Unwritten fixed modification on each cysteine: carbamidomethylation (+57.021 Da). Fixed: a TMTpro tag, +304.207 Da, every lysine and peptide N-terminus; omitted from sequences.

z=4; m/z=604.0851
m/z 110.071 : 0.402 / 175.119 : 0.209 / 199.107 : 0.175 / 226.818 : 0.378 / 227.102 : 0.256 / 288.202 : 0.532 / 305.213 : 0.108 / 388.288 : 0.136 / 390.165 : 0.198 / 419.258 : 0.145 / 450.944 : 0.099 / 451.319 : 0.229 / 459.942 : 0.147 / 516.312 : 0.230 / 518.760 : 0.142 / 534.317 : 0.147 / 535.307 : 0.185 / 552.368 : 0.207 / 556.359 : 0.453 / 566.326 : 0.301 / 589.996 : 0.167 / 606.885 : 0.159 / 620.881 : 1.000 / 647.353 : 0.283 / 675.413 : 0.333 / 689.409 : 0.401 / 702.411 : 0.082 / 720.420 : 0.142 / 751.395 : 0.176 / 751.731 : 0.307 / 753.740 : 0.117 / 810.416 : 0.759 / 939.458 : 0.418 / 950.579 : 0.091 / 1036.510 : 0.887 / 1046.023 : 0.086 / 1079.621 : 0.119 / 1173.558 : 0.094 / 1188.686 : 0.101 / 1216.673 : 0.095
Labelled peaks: 175.119 is y1 +R, 288.202 is y2 +L, 516.312 is y4 +VE, 647.353 is y5 +M, 810.416 is y6 +Y, 939.458 is y7 +E, 1036.510 is y8 +P, 518.760 is y8++, 419.258 is b1 +N, 566.326 is b2 +F, 556.359 is b4++ +LK, 620.881 is b5++ +E, 689.409 is b6++ +H, 459.942 is b6+++, 535.307 is b8+++ +PE, 199.107 is PE-CO internal, 227.102 is PE internal, 390.165 is PEY internal, 110.071 is imm H, 305.213 is tag ion
Possible peptides:
1. NFLKEHPEYMVELR, 99%
Calculated mass: 2412.3121 Da | Error: -0.3 ppm | Explained intensity: 69% | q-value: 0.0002 | Neutral mass: 2412.311 Da | Stretches of unproven order: L3-K4, V11-E12

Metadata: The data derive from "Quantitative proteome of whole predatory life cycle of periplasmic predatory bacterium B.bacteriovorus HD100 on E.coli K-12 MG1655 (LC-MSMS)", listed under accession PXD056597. organism=Bdellovibrio bacteriovorus HD100. Sample details: strain: HD100 and K-12 MG1655; material: cell pellet; genotype: wild type; medium: Ca/HEPES buffer. The peptides come from proteins digested with trypsin. Acquisition was done on Orbitrap Fusion Lumos.